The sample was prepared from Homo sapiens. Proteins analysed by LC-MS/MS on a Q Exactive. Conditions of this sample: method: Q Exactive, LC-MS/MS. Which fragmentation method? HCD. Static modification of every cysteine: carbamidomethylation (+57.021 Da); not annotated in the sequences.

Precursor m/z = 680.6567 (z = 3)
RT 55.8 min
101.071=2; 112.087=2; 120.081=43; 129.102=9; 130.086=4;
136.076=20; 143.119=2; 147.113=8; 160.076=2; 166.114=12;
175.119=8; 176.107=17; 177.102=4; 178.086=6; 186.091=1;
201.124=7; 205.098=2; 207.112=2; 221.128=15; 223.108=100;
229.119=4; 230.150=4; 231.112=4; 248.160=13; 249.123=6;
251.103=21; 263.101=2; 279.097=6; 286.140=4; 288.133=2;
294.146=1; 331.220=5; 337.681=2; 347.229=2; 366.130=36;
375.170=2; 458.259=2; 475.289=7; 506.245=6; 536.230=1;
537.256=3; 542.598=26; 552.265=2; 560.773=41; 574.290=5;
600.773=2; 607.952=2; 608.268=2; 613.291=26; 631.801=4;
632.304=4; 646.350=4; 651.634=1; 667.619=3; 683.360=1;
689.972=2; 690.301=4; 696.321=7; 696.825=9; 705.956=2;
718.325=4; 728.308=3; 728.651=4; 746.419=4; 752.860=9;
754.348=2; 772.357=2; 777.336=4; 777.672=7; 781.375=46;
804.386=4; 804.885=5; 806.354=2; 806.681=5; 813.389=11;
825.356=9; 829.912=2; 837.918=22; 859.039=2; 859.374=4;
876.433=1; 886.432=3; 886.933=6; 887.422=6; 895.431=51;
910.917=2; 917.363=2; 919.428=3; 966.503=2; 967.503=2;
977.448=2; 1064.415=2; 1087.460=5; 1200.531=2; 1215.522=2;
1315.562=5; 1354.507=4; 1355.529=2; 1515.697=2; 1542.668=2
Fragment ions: 147.113 = y1 +K, 248.160 = y2 +T, 347.229 = y3 +V, 475.289 = y4 +Q, 876.433 = y8, 574.290 = y10^2+ +RD, 631.801 = y11^2+ +N(+0.98), 696.321 = y12^2+ +E, 752.860 = y13^2+ +I, 781.375 = y14^2+ +G, 837.918 = y15^2+ +L, 895.431 = y16^2+ +D, 251.103 = b2 +SY, 366.130 = b3 +D, 536.230 = b5 +LG, 129.102 = y1-H2O, 130.086 = y1-NH3, 230.150 = y2-H2O, 458.259 = y4-NH3, 886.432 = y16-H2O^2+, 223.108 = a2, 201.124 = internal VT, 229.119 = internal DL, 279.097 = internal YD, 286.140 = internal DLG, 101.071 = Imm-Q, 112.087 = Imm-R-NH3, 136.076 = Imm-Y, 632.304 = y11^2+ 13C, 696.825 = y12^2+ 13C
Sequence: SYDLGIEN(+0.98)RDATNDQVTK, probability 95%
Monoisotopic mass: 2038.9443 Da
Error: +1.9 ppm
Explained intensity: 51%
Protein match: Isocitrate dehydrogenase [NADP] cytoplasmic (IDH1, O75874)
Species: Homo sapiens
Observed mass: 2038.948 Da
Order not fixed by the main ion series: S1-Y2, R9-D10, A11-D14